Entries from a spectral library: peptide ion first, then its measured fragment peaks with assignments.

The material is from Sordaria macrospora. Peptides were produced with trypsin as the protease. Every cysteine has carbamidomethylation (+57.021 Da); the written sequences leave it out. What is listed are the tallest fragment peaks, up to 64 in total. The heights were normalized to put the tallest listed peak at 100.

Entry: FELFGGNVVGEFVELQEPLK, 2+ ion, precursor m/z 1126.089
205.096	2 (internal FG)
229.093	3 (internal GGN)
233.164	3 (internal LF-CO)
243.133	3 (internal EL)
249.123	12 (a2)
261.157	2 (internal LF)
277.118	59 (b2)
300.167	3
301.788	9
301.832	22
328.160	7 (internal GGNV)
334.138	4 (internal GEF)
357.249	30 (y3)
372.191	4 (b3-H2O)
376.158	4 (internal FGGN)
390.201	23 (b3)
430.209	8
447.230	5
458.199	3
459.212	2
468.281	7 (y4-H2O)
475.227	9
486.290	10 (y4)
529.278	4
543.283	3
573.256	2
588.312	3
601.265	4
614.350	11 (y5)
648.345	2
675.333	2
700.334	3
720.338	4
727.299	2
727.433	19 (y6)
748.325	10 (b7-NH3)
765.353	2 (b7)
777.289	2
819.402	3
847.398	6 (b8-NH3)
848.387	3
856.482	12 (y7)
857.469	6
864.417	11 (b8)
932.422	3
955.534	12 (y8)
1094.528	2
1102.584	11
1103.611	13
1213.617	3
1231.630	14
1288.677	100 (y11)
1290.641	5
1387.742	65 (y12)
1398.718	3
1486.801	4 (y13)
1487.821	17
1601.841	11
1657.803	4
1658.863	15
1714.874	7 (y16)
1715.894	29
1716.919	3
1861.928	8
Confidence in the match: 99%

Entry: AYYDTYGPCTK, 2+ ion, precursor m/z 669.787
126.443	1
126.480	1
129.102	2 (y1-H2O)
130.087	1 (y1-NH3)
136.076	100 (immonium Y)
147.113	2 (y1)
155.081	1 (internal GP)
196.821	5
207.112	84 (a2)
217.082	2 (internal DT)
233.091	2
235.107	33 (b2)
237.123	1 (internal TY-CO)
248.160	6 (y2)
251.102	5 (internal YD-CO)
258.091	4 (internal PC)
265.119	1 (internal TY)
279.096	10 (internal YD)
299.139	6 (internal YY-CO)
304.126	1
315.111	3 (internal GPC)
318.143	1 (internal YGP)
327.132	1 (internal YY)
334.141	2
339.187	1
353.148	4
362.134	5 (internal YDT-H2O)
380.144	7 (internal YDT)
404.684	2 (y7-H2O(2+))
406.709	1
408.190	2 (y3)
416.161	2 (internal GPCT)
433.167	2
442.159	3 (internal YYD)
451.385	1
497.201	2
505.244	30 (y4)
533.338	1
543.722	1
544.253	2 (y5-H2O)
562.265	56 (y5)
610.213	8
725.328	34 (y6)
826.375	42 (y7)
826.531	1
923.395	11 (y8-H2O)
941.401	44 (y8)
1086.445	7
1104.468	50 (y9)
Confidence in the match: 99%

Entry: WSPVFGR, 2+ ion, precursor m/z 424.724
70.065	46 (immonium P)
72.081	13 (immonium V)
75.056	2
84.045	3
84.081	9
86.097	47
104.053	6
110.071	6
120.081	13 (immonium F)
126.465	3
127.086	12
129.102	18
130.065	53
130.085	3
132.081	10
136.076	10
143.118	44
147.113	5
155.081	11
158.094	2 (y1-NH3)
159.091	58 (immonium W)
159.113	4
169.133	31 (internal PV-CO)
170.060	21
171.113	9
173.128	4
174.092	7
175.119	16 (y1)
183.092	5
187.087	5
196.683	4
197.128	17 (internal PV)
201.102	8
215.114	3 (y2-NH3)
228.112	12
228.135	4
229.096	11
232.140	13 (y2)
244.165	5
246.123	14 (a2)
257.092	33
274.119	14 (b2)
288.168	58 (y5(2+))
301.789	3
311.154	19
347.703	2
362.181	5 (y3-NH3)
379.209	57 (y3)
395.205	3
396.231	3
402.243	14
407.208	7
415.746	2
467.744	2
478.276	29 (y4)
508.288	15
530.346	3
558.302	5 (y5-NH3)
575.329	100 (y5)
662.362	20 (y6)
678.391	13
694.399	6
835.633	2
1061.678	8
Confidence in the match: 99%